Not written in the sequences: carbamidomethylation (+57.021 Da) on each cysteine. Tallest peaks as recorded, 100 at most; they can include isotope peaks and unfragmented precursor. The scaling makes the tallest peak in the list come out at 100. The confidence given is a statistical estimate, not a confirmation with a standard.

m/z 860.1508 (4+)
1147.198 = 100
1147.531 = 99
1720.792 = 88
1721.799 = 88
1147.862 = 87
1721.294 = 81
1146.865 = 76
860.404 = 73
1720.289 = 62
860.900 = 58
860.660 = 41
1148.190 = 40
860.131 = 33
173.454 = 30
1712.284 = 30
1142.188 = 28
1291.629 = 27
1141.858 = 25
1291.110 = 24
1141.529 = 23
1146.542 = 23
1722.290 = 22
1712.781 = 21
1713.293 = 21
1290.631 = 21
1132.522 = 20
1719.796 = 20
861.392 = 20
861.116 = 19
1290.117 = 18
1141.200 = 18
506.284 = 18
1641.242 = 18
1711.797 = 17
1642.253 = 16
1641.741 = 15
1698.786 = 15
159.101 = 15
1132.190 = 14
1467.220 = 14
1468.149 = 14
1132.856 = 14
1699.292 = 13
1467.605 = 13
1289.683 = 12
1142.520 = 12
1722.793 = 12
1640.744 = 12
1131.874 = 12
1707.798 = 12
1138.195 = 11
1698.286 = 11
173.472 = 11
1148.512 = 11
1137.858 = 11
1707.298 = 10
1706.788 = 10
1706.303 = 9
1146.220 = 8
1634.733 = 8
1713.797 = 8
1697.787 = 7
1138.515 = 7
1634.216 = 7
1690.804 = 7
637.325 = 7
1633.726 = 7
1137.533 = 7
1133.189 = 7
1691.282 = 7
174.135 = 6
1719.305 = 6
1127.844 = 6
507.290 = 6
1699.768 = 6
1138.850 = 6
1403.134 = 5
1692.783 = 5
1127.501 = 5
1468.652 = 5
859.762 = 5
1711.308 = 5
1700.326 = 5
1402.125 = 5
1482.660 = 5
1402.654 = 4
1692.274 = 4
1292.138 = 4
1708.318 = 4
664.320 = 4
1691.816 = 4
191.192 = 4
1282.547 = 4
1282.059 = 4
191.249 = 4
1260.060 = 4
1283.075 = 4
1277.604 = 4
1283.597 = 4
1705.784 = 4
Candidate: RNSTMGEQEEEAAQGESSLPRDPGVEMTVFR (low, 60%)
Observed mass: 3436.574 Da
Peaks accounted for:
159.10: z1
174.14: c1
506.28: z4
507.29: z4+H
637.33: z5
664.32: c6
1640.74: c30++
1641.24: c30++ iso1
1641.74: c30++ iso2
1642.25: c30++ iso3

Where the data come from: The material is from Mus musculus. Proteolysis was carried out with trypsin. The instrument was LTQ Orbitrap Elite, and the fragmentation method was ETD.